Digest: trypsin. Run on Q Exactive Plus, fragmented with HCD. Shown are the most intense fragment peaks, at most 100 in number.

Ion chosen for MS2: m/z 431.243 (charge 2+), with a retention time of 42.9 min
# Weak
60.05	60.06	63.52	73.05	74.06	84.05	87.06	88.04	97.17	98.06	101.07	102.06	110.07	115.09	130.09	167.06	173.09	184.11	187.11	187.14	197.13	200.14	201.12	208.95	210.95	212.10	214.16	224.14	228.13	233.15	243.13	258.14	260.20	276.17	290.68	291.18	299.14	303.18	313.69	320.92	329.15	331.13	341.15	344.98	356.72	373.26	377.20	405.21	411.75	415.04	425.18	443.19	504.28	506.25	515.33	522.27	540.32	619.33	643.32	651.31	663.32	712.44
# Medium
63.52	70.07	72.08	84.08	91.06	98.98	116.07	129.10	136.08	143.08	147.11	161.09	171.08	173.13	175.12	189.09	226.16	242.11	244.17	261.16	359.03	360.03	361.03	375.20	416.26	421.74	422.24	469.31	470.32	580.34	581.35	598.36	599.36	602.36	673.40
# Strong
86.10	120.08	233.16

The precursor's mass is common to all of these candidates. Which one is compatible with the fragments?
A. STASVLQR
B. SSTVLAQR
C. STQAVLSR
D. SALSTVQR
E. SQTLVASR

(A)
Matched b and y ions by option: 7 for A, 2 for B, 3 for C, 2 for D and 1 for E.

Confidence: 99%
Peak identities:
* 60.05 = a1
* 72.08 = imm. V
* 74.06 = imm. T
* 84.05 = imm. Q-NH3
* 86.10 = imm. L/I
* 101.07 = imm. Q
* 161.09 = a2
* 171.08 = b2-H2O
* 175.12 = y1
* 189.09 = b2
* 242.11 = b3-H2O
* 258.14 = int ASV
* 303.18 = y2
* 329.15 = b4-H2O
* 416.26 = y3
* 422.24 = p-H2O++
* 515.33 = y4
* 602.36 = y5
* 673.40 = y6